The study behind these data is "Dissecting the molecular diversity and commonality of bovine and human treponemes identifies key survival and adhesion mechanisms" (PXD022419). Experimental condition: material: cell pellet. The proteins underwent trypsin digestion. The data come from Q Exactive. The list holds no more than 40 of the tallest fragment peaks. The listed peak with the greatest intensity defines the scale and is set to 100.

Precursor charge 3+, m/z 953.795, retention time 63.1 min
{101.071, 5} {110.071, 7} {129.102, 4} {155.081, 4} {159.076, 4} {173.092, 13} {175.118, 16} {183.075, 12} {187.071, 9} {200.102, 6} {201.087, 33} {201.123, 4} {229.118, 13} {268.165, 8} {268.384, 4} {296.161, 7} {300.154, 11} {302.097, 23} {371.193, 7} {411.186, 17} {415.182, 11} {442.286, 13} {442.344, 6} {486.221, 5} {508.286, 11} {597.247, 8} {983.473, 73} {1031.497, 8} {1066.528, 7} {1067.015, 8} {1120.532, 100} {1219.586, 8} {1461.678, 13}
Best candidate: EAIDADIAAAQSELQNVHGSTTEVYAR
Confidence in the match: strong, 90%
Backbone bonds with an ion: 5 of 26 | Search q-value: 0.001 | Protein match: Glutaredoxin domain-containing protein (HMPREF9195_01642, A0AA87NLZ9) | Neutral mass: 2858.363 Da | Residues whose order the peaks leave open: E1-A2, I3-V17, G19-E23, V24-A26
Assignments:
101.071 imm Q
110.071 imm H
159.076 internal-DA-CO
173.092 a2+
175.118 y1+
183.075 b2-H2O+
187.071 internal-DA
200.102 internal-AQ
201.087 b2+
201.123 internal-ID-CO
229.118 internal-ID
296.161 b3-H2O+
300.154 internal-AID
302.097 internal-DAD
371.193 internal-ELQ
411.186 b4-H2O+
415.182 internal-IDAD
508.286 y4+
597.247 b6-H2O+
983.473 y9+
1120.532 y10+